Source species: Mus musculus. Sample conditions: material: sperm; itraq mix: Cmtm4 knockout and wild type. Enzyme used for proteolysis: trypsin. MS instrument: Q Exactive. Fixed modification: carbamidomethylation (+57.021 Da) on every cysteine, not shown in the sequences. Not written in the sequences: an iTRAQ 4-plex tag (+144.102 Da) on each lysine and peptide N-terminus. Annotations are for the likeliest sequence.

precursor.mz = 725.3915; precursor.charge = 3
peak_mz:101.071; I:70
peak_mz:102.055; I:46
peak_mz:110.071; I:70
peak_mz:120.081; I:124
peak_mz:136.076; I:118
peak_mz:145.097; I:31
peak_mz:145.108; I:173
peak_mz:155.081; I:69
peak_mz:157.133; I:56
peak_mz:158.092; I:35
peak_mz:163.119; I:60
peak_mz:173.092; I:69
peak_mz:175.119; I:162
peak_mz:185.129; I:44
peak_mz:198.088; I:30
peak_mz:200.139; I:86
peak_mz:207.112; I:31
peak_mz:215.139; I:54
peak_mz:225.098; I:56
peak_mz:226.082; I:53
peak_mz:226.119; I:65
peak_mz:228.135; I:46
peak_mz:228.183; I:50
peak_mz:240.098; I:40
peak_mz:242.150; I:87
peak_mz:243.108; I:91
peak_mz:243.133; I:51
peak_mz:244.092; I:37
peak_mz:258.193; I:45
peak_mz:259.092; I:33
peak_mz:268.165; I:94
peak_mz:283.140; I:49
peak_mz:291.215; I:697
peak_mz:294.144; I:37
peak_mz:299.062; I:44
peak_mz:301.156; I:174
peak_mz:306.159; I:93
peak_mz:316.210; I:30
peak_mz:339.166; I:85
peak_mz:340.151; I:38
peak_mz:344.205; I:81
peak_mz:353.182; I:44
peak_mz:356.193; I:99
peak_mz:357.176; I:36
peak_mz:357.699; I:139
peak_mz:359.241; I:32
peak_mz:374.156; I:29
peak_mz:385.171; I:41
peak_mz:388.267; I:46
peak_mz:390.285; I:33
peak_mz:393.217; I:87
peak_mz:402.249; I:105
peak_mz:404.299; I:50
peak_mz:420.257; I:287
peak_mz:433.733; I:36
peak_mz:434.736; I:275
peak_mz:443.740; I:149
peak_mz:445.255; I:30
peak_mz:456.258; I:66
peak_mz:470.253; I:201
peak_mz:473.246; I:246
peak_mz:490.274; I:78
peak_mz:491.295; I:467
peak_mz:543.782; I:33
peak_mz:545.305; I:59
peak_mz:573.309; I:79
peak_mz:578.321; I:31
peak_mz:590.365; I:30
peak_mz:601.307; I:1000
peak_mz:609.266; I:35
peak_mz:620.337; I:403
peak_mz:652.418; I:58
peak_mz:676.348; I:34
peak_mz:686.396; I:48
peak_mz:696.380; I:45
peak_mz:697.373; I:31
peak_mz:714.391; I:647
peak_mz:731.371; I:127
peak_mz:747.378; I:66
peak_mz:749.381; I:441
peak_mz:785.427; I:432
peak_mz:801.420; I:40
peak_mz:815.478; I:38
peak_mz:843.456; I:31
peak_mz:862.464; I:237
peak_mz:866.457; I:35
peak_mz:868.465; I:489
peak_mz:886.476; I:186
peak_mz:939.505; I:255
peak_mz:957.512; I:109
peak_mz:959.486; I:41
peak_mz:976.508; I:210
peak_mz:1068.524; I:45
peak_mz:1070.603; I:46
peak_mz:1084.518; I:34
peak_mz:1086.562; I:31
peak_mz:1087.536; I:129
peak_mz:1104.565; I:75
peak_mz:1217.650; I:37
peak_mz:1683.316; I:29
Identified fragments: [(101.071, "immonium Q"), (102.055, "immonium E"), (145.097, "int. AT-CO"), (145.108, "whole tag"), (155.081, "int. AT-H2O"), (157.133, "int. LA-CO"), (173.092, "int. AT"), (185.129, "int. LA"), (200.139, "int. NL-CO"), (215.139, "int. LE-CO"), (228.135, "int. NL"), (242.150, "int. QL"), (243.108, "int. QN"), (243.133, "int. LE"), (259.092, "int. EE"), (291.215, "y1"), (316.210, "a2"), (339.166, "int. NLE-H2O"), (344.205, "b2"), (356.193, "int. LQN"), (357.176, "int. NLE"), (402.249, "y2-H2O"), (420.257, "y2"), (445.255, "a3"), (473.246, "b3"), (491.295, "y3"), (543.782, "y8-H2O²⁺"), (573.309, "a4"), (601.307, "b4"), (620.337, "y4"), (686.396, "a5"), (696.380, "b5-H2O"), (714.391, "b5"), (731.371, "y5-H2O"), (749.381, "y5"), (785.427, "b6"), (862.464, "y6"), (868.465, "b7-H2O"), (886.476, "b7"), (939.505, "b8-H2O"), (957.512, "b8"), (959.486, "y7-NH3"), (976.508, "y7"), (1070.603, "b9"), (1086.562, "y8-H2O"), (1087.536, "y8-NH3"), (1104.565, "y8"), (1217.650, "y9")]
Proposed peptides:
* AQEQLATALQNLEEAEK - 99%
Calculated monoisotopic mass: 2173.1470 Da
Error: +2.6 ppm
Intensity explained: 71%
Bond coverage: 15 of 16
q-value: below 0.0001
Protein's organism: Mus musculus